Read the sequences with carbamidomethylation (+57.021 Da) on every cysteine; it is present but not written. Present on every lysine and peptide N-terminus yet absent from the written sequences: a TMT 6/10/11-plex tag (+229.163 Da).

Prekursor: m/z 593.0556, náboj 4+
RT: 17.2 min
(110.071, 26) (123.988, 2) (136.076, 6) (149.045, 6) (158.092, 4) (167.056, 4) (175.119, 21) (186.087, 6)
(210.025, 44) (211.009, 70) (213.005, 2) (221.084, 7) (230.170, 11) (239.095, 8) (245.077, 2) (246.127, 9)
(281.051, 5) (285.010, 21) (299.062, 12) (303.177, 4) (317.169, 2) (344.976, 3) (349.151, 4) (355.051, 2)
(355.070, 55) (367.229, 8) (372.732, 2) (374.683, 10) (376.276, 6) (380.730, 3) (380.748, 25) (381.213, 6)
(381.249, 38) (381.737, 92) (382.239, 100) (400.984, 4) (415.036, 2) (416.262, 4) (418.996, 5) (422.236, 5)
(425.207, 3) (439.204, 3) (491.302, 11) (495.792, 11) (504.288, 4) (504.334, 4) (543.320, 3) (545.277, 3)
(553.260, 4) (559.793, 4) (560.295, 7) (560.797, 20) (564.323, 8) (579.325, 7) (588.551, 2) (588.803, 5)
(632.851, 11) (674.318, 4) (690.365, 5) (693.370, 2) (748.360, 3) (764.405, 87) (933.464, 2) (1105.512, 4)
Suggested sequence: HHEDEIDHHSKEIER
How sure: confident, 99%
PTMs: only the fixed ones
Theoretical neutral mass: 2368.1926 Da
Precursor error: +0.3 ppm
Backbone bonds with an ion: 10 of 14
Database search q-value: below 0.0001
Protein: ATPase inhibitor, mitochondrial (Atp5if1, O35143)
Species: Mus musculus
Order taken from the database: S10-E14
Ions assigned:
| m/z | ion |
|---|---|
| 110.071 | imm(H) |
| 158.092 | y1-17 |
| 175.119 | y1 |
| 230.170 | intact tag |
| 317.169 | b3^2 |
| 367.229 | b1 |
| 374.683 | b4^2 |
| 422.236 | y8^3 |
| 439.204 | b5^2 |
| 495.792 | y6^2 |
| 504.288 | b2 |
| 553.260 | b7^2 |
| 564.323 | y7^2 |
| 588.551 | prec-18^4 |
| 588.803 | prec-17^4 |
| 632.851 | y8^2 |
| 690.365 | y9^2 |
| 748.360 | b4 |
| 933.464 | y13^2 |
| 1105.512 | b7 |

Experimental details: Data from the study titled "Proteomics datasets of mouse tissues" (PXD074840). Sample source (organism): Mus musculus. Conditions of this sample: strain: C57BL/6N; sex: male and female mixed in TMT set. The enzyme used for digestion was trypsin. Fragment spectra were generated by HCD and measured on Orbitrap Exploris 240.